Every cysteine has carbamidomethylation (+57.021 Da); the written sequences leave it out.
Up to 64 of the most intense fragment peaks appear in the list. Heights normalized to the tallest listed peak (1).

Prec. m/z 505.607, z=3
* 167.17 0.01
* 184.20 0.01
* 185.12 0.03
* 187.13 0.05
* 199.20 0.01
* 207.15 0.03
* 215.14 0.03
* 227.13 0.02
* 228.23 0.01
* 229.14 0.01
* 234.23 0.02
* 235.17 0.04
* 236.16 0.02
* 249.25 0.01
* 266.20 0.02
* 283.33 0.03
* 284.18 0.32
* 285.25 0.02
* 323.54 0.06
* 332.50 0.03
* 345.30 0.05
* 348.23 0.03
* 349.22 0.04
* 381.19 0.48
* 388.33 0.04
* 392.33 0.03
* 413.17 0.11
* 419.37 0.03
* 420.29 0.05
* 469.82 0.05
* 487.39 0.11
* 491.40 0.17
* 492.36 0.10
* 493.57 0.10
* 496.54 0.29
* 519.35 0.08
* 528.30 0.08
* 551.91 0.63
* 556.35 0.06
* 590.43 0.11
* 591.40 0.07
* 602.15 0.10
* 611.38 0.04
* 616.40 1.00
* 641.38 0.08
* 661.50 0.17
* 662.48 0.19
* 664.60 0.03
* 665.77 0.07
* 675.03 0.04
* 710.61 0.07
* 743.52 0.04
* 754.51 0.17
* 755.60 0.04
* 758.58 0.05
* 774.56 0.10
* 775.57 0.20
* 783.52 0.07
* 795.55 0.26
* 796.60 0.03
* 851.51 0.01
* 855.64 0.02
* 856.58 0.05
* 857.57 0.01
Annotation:
y1	185.12
y3^2+	207.15
y2-H2O	266.20
y2	284.18
b6^2+	381.19
a3	392.33
y3	413.17
b3	420.29
y4	528.30
b9^2+	551.91
b10^2+	616.40
y5	641.38
y6	754.51
y6 iso1	755.60
Proposed peptide: SR[+10.0083]R[+10.0083]PEDIIDEVR[+10.0083]
Est. probability: 99%
PTMs: a heavy SILAC label on R2, a heavy SILAC label on R3 and a heavy SILAC label on R12; Chemical formula: C43[13C]18H105N9[15N]12O22; Calculated mass: 1513.7991 Da; Bonds covered: 7 of 11; Protein match: tRNA-2-methylthio-N(6)-dimethylallyladenosine synthase (miaB, A6QGJ1); Observed mass: 1513.799 Da; Stretches of unproven order: S1-R3, P4-D6

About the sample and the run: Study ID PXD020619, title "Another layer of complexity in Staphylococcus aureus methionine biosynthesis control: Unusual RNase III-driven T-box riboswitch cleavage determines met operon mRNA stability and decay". Source species: Staphylococcus aureus subsp. aureus str. Newman. Digestion enzyme: trypsin. Fragment masses are of low resolution, good to about 0.5 m/z.